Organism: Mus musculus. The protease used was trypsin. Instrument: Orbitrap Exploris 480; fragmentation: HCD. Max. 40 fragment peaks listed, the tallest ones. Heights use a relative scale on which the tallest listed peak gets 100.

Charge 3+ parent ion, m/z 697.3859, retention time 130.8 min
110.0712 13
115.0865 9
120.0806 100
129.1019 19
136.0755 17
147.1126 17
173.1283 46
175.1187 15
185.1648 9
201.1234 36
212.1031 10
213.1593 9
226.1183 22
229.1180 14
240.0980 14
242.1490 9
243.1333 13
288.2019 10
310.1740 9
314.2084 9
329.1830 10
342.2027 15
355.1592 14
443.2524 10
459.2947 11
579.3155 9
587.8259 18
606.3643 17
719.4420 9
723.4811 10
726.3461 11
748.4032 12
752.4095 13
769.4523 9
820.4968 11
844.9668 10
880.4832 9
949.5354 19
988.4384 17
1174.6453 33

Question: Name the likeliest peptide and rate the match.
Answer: SLLEVNLFPQETLFLQAK, secure

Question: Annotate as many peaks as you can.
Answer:
m/z 120.0806: F immonium
m/z 129.1019: y1-18
m/z 147.1126: y1
m/z 173.1283: a2
m/z 201.1234: b2
m/z 226.1183: internal-PQ
m/z 229.1180: internal-EV
m/z 242.1490: internal-LQ
m/z 243.1333: internal-LE
m/z 314.2084: b3
m/z 329.1830: y3-17
m/z 342.2027: internal-LEV
m/z 355.1592: internal-PQE
m/z 443.2524: b4
m/z 459.2947: y4
m/z 579.3155: y10-17^2+
m/z 587.8259: y10^2+
m/z 606.3643: y5
m/z 719.4420: y6
m/z 752.4095: b7-17
m/z 769.4523: b7
m/z 820.4968: y7
m/z 880.4832: y15-17^2+
m/z 949.5354: y8
m/z 1174.6453: y10

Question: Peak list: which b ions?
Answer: b2, b3, b4 and b7.

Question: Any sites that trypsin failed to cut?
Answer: Zero.